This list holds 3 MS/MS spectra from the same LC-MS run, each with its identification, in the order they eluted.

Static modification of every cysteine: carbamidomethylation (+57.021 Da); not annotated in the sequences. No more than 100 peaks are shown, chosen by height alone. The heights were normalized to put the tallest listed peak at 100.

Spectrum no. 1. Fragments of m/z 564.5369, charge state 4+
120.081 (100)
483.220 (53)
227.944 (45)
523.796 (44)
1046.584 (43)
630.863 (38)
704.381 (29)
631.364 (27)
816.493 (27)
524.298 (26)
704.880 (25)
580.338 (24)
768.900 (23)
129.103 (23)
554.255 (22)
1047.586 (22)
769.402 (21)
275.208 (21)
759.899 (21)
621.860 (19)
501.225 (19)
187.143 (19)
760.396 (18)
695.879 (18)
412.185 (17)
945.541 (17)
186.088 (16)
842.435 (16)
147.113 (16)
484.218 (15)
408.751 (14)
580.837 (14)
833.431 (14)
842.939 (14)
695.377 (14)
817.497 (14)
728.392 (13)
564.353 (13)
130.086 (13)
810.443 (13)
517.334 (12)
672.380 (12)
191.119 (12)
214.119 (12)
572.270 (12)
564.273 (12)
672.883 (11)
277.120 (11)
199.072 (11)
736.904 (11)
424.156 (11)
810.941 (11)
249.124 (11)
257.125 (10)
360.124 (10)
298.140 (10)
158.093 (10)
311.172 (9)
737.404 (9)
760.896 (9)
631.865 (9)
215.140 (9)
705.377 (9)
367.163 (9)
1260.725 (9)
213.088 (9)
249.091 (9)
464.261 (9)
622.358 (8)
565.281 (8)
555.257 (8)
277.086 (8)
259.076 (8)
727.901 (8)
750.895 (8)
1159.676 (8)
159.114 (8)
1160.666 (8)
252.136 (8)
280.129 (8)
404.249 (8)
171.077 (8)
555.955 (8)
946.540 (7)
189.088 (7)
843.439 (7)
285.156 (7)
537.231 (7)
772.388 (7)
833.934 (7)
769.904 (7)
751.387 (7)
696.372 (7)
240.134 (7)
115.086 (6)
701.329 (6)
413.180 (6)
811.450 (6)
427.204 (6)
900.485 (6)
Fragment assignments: 120.081 -> Imm-F, 483.220 -> b5-H2O+, 523.796 -> y9++, 1046.584 -> y9+, 630.863 -> y11++, 704.381 -> y12++, 631.364 -> y11++ M+1, 816.493 -> y7+, 524.298 -> y9++ M+1, 704.880 -> y12++ M+1, 580.338 -> y10++, 768.900 -> y13++, 129.103 -> y1-H2O+, 554.255 -> b6-H2O+, 1047.586 -> y9+ M+1, 769.402 -> y13++ M+1, 275.208 -> y2+, 759.899 -> y13-H2O++, 621.860 -> y11-H2O++, 501.225 -> b5+, 187.143 -> int TL-CO, 760.396 -> y13-H2O++ M+1, 695.879 -> y12-H2O++ M+1, 412.185 -> b4-H2O+, 945.541 -> y8+, 186.088 -> int NA, 842.435 -> y14++, 147.113 -> y1+, 408.751 -> y7++, 580.837 -> y10++ M+1, 833.431 -> y14-H2O++, 842.939 -> y14++ M+1, 695.377 -> y12-H2O++, 817.497 -> y7+ M+1, 130.086 -> y1-NH3+, 517.334 -> y4+, 672.380 -> y12-CH4SO++, 214.119 -> int VN, 572.270 -> b6+, 672.883 -> y12-CH4SO++ M+1, 277.120 -> int FE, 199.072 -> b2-H2O+, 736.904 -> y13-CH4SO++, 424.156 -> int FEM[Oxidation], 249.124 -> int FE-CO, 257.125 -> int NAA, 298.140 -> b3-H2O+, 158.093 -> int NA-CO, 737.404 -> y13-CH4SO++ M+1, 760.896 -> y13-H2O++ M+2, 631.865 -> y11++ M+2, 215.140 -> int TL, 705.377 -> y12++ M+2, 1260.725 -> y11+, 249.091 -> int M[Oxidation]T, 464.261 -> y8-H2O++, 622.358 -> y11-H2O++ M+1, 555.257 -> b6-H2O+ M+1, 277.086 -> int EM[Oxidation], 259.076 -> int EM[Oxidation]-H2O, 1159.676 -> y10+, 404.249 -> y3+, 946.540 -> y8+ M+1, 189.088 -> a2+, 843.439 -> y14++ M+2, 285.156 -> int VNA, 833.934 -> y14-H2O++ M+1, 769.904 -> y13++ M+2, 701.329 -> b7-H2O+
Best hit: ESVNAAFEM[Oxidation]TLTEGNKLEKK, probability 0.99
Neutral mass: 2254.118 Da

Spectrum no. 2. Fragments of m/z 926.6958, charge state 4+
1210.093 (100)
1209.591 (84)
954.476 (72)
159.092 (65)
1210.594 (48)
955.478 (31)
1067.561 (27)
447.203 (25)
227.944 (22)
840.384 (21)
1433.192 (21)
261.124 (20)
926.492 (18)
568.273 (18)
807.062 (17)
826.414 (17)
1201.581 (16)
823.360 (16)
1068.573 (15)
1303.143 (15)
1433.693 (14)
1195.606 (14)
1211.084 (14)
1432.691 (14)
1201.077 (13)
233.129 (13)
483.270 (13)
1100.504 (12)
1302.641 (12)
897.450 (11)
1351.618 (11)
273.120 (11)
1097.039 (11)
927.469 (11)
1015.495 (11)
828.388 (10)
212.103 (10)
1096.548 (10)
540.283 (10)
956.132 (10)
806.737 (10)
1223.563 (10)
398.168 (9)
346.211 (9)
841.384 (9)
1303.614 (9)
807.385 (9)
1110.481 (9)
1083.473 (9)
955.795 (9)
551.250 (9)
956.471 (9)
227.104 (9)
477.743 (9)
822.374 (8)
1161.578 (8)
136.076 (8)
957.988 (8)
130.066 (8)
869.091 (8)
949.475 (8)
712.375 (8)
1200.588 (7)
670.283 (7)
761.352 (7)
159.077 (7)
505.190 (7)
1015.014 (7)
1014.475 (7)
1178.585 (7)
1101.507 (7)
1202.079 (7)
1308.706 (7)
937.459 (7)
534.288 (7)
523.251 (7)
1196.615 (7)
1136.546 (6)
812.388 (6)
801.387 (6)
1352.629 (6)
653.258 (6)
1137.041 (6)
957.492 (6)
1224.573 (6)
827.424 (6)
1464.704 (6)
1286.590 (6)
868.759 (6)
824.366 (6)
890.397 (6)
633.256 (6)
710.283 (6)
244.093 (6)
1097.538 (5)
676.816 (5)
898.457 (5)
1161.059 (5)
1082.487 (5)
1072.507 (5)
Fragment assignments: 1210.093 -> y21++ M+1, 1209.591 -> y21++, 954.476 -> y9+, 159.092 -> Imm-W, 1210.594 -> y21++ M+2, 955.478 -> y9+ M+1, 1067.561 -> y10+, 447.203 -> int PYW, 840.384 -> b9+, 1433.192 -> y24++ M+1, 261.124 -> int PY, 568.273 -> int PNGEGL, 826.414 -> y7+, 1201.581 -> y21-NH3++ M+1, 823.360 -> b9-NH3+, 1068.573 -> y10+ M+1, 1303.143 -> y22++ M+1, 1433.693 -> y24++ M+2, 1195.606 -> y11+, 1432.691 -> y24++, 1201.077 -> y21-NH3++, 233.129 -> int PY-CO, 483.270 -> y4+, 1100.504 -> b11+, 1302.641 -> y22++, 897.450 -> y8+, 273.120 -> b3+, 212.103 -> int NP, 1096.548 -> y19++, 806.737 -> y21+++, 398.168 -> int PNGE, 346.211 -> y3+, 841.384 -> b9+ M+1, 1083.473 -> b11-NH3+, 227.104 -> int PE, 477.743 -> y9++, 822.374 -> b9-H2O+, 136.076 -> Imm-Y, 957.988 -> y17++ M+1, 869.091 -> y22+++ M+1, 712.375 -> y6+, 1200.588 -> y21-H2O++, 670.283 -> b7+, 761.352 -> int PEYDQK, 159.077 -> b2+, 1015.014 -> y18++, 1178.585 -> y11-NH3+, 1101.507 -> b11+ M+1, 1202.079 -> y21-NH3++ M+2, 1308.706 -> y12+, 937.459 -> y9-NH3+, 534.288 -> y10++, 1196.615 -> y11+ M+1, 812.388 -> a9+, 653.258 -> b7-NH3+, 957.492 -> y17++, 827.424 -> y7+ M+1, 1286.590 -> b12+, 868.759 -> y22+++, 824.366 -> b9-NH3+ M+1, 633.256 -> int PEYDQ, 710.283 -> b8-NH3+, 244.093 -> int DQ, 898.457 -> y8+ M+1, 1161.059 -> y20++, 1082.487 -> b11-H2O+, 1072.507 -> a11+
Best hit: TGNPNGEGLPYWPEYDQKEGYLQIGANTQHAQK, probability 0.99
Neutral mass: 3702.754 Da

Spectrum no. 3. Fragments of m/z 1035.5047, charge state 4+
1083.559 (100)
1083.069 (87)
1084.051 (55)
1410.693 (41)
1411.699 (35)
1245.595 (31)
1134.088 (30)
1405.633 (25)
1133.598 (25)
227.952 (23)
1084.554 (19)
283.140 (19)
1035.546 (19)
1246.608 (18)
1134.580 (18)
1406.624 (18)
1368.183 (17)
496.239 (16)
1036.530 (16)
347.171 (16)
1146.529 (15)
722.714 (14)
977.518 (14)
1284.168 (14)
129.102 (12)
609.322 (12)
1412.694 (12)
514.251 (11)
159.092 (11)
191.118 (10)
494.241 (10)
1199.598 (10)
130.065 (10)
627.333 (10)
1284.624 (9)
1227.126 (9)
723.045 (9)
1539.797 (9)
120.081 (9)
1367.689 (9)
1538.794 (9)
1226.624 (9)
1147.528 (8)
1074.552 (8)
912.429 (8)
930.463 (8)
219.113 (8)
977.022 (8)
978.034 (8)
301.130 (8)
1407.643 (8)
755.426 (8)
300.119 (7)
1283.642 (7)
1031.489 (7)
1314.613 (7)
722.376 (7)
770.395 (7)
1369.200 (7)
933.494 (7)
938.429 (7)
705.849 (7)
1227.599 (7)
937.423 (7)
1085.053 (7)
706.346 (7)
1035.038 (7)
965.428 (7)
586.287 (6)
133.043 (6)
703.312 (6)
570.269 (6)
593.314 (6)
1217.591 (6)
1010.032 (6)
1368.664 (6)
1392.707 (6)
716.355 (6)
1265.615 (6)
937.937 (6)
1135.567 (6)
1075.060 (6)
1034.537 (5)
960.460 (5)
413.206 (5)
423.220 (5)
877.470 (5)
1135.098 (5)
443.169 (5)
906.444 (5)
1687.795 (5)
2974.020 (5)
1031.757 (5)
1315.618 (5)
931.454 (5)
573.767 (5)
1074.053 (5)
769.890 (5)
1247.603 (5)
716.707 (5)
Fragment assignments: 1083.069 -> y19++, 1410.693 -> y12+, 1411.699 -> y12+ M+1, 1245.595 -> b11+, 1405.633 -> b12+, 1133.598 -> y20++, 283.140 -> int PAN, 1246.608 -> b11+ M+1, 1406.624 -> b12+ M+1, 1368.183 -> y24++ M+1, 347.171 -> b3+, 1146.529 -> b10+, 722.714 -> y19+++ M+1, 977.518 -> y17++ M+1, 129.102 -> y1-H2O+, 1412.694 -> y12+ M+2, 514.251 -> int PDSLT, 159.092 -> Imm-W, 191.118 -> a2+, 494.241 -> b4+, 1199.598 -> y10+, 130.065 -> y2-NH3++, 627.333 -> int PDSLTI, 1227.126 -> y21++ M+1, 723.045 -> y19+++ M+2, 1539.797 -> y13+ M+1, 120.081 -> Imm-F, 1367.689 -> y24++, 1538.794 -> y13+, 1226.624 -> y21++, 1147.528 -> b10+ M+1, 1074.552 -> y19-NH3++, 930.463 -> y7+, 219.113 -> b2+, 977.022 -> y17++, 301.130 -> int NW, 300.119 -> int PDS, 1283.642 -> y22++, 722.376 -> y19+++, 770.395 -> y13++ M+1, 933.494 -> y16++, 705.849 -> y12++, 1227.599 -> b11-H2O+, 937.423 -> b16++, 706.346 -> y12++ M+1, 586.287 -> y4+, 133.043 -> Imm-C(cam), 703.312 -> b12++, 570.269 -> int PANWT, 593.314 -> b5+, 1217.591 -> a11+, 1392.707 -> y12-H2O+, 1075.060 -> y19-NH3++ M+1, 960.460 -> b8+, 413.206 -> y6-H2O++, 423.220 -> y3+, 443.169 -> int CPAN, 573.767 -> b10++, 1074.053 -> y19-H2O++, 769.890 -> y13++, 1247.603 -> b11+ M+2
Best hit: AFQFVETHGEVCPANWTPDSLTIKPNPTASKEYFEK, probability 0.99
Neutral mass: 4137.990 Da

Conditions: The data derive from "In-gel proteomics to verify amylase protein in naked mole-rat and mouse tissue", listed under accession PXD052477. The study covers Mus musculus and Heterocephalus glaber. Sample conditions: extract: in-gel tryptic digest. The protein sample was treated with trypsin for digestion. Spectra from Orbitrap Exploris 480, fragmentation method HCD.